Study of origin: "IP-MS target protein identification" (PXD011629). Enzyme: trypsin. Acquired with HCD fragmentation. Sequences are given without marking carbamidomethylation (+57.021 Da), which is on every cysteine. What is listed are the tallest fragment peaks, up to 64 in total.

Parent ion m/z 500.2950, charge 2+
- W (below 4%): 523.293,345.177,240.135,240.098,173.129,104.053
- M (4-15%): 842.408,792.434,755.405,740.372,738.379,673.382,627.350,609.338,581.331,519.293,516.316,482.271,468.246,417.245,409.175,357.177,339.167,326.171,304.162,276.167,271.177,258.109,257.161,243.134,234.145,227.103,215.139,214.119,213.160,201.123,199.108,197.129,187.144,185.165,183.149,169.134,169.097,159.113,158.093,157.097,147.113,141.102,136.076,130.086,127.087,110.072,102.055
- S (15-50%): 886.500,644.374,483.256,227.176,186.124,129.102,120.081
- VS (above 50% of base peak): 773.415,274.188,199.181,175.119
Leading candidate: IIEQVLER
Conf.: 95%
Could also be: LIEQVLER (5%)
Leucine and isoleucine cannot be told apart here.
Calculated mass: 998.5760 Da
Error: -0.6 ppm
Cleavages seen: 7 of 7
Measured neutral mass: 998.575 Da
Ion assignments (top candidate): 102.055 (imm E) | 158.093 (y1-NH3) | 175.119 (y1) | 199.181 (a2) | 227.176 (b2) | 304.162 (y2) | 339.167 (internal EQV-H2O) | 357.177 (internal EQV) | 417.245 (y3) | 516.316 (y4) | 627.350 (y5-NH3) | 644.374 (y5) | 755.405 (y6-H2O) | 773.415 (y6) | 886.500 (y7)